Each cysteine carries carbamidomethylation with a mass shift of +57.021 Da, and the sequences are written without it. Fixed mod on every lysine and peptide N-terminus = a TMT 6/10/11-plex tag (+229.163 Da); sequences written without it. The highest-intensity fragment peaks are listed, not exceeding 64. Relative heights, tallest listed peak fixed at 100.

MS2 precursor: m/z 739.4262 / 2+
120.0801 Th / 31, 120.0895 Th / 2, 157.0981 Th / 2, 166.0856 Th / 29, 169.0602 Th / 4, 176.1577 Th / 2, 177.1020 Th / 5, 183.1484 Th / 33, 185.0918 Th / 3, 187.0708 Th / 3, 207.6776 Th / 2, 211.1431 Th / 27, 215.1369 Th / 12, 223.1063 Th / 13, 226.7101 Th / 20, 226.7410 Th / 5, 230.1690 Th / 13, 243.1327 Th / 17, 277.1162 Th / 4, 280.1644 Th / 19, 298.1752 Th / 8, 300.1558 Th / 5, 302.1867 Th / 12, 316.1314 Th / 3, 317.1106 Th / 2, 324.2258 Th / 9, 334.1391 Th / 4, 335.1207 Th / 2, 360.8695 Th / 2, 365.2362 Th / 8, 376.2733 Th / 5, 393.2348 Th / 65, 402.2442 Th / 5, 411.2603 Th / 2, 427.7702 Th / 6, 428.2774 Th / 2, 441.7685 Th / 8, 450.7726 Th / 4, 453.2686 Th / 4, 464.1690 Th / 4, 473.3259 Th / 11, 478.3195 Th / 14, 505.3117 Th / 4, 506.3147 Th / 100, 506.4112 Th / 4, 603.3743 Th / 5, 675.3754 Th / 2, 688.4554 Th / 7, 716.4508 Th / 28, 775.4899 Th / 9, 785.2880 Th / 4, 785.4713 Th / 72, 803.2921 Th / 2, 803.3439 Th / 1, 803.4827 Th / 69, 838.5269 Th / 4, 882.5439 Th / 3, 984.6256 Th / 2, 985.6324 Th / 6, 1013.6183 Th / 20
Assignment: YIPLSPILEGF - 99%
Chemical formula: C70[13C]4H113N12[15N]O18; Calculated monoisotopic mass: 1476.8431 Da; Mass error: -3.6 ppm; Bonds covered: 7 of 10; Specificity: one end was not made by the enzyme; Order taken from the database: P3-L4, P6-I7, L8-E9
Annotation: y1+ = 166.09; y2+ = 223.11; b1+ = 393.23; b2+ = 506.31; b4+ = 716.45; b5+ = 803.48; b7+ = 1013.62; y3-H2O+ = 334.14; b5-H2O+ = 785.47; a1+ = 365.24; a2+ = 478.32; a4+ = 688.46; a5+ = 775.49; a7+ = 985.63; int SP-CO = 157.10; int EG-H2O = 169.06; int IP-CO = 183.15; int SP = 185.09; int EG = 187.07; int IP = 211.14; int LE-CO = 215.14; int LE = 243.13; int PLS-H2O = 280.16; int PLS = 298.18; int LEG = 300.16; int IPL = 324.23; int IPLS = 411.26; int PILE = 453.27; F immonium = 120.08; intact tag = 230.17

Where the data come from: Organism of origin: Arabidopsis thaliana. Sample details: material: whole seedlings. The proteins underwent trypsin digestion. Mass spectrometer: Q Exactive. Fragmentation method: HCD.